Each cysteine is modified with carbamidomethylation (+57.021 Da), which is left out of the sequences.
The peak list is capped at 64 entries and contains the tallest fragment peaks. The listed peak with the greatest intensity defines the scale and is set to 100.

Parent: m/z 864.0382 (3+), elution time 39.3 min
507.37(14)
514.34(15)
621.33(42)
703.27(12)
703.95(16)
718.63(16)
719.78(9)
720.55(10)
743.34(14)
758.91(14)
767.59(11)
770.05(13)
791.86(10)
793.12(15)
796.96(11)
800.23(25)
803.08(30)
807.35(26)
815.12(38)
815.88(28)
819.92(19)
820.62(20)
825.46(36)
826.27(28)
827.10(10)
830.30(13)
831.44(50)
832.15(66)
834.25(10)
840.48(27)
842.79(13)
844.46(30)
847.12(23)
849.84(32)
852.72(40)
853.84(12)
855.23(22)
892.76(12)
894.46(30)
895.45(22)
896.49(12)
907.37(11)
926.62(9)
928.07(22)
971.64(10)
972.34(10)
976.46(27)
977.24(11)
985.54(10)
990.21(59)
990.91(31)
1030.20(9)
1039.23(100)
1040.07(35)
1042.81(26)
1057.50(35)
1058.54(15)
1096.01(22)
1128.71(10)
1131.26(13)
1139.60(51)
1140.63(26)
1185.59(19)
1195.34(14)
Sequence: ALQSNPS[+79.9663]ERENVQYSSVNGDCR
Confidence: 0.95
Calculated mass: 2589.0915 Da; Precursor error: +0.5 ppm; Cleavages seen: 12 of 21; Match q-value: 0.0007; Protein match: Tumor-associated glycoprotein E4 (Pvr, Q60977); Residues whose order the peaks leave open: A1-Q3, P6-E8, R9-V12, G19-D20, C21-R22
Matched peaks: y4 at 507.37; y5 at 621.33; y6 at 720.55; y7 at 807.35; y8 at 894.46; y9 at 1057.50; y10 at 1185.59; y17++ at 1039.23; y18++ at 1096.01; y19++ at 1139.60; b5 at 514.34; b8 at 907.37; b13++ at 767.59; b15++ at 892.76; b17++ at 985.54; b18++ at 1042.81; b20++ at 1128.71; b13-H3PO4++ at 718.63; b14-H3PO4++ at 800.23; b12++ or y6-NH3 at 703.27; y17-H3PO4++ or y16++ at 990.21; precursor-H3PO4+++ at 831.44; y8 iso1 at 895.45; y9 iso1 at 1058.54

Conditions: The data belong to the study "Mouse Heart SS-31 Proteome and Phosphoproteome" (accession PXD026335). The biological source of the sample is Mus musculus. Sample details: material: heart; extract: phosphopeptide enrichment (Fe-IMAC); method: LTQ Orbitrap Velos, CID ion trap MS/MS. The peptides come from proteins digested with trypsin. MS2 fragmentation method: CID. Fragment tolerance: 0.5 m/z.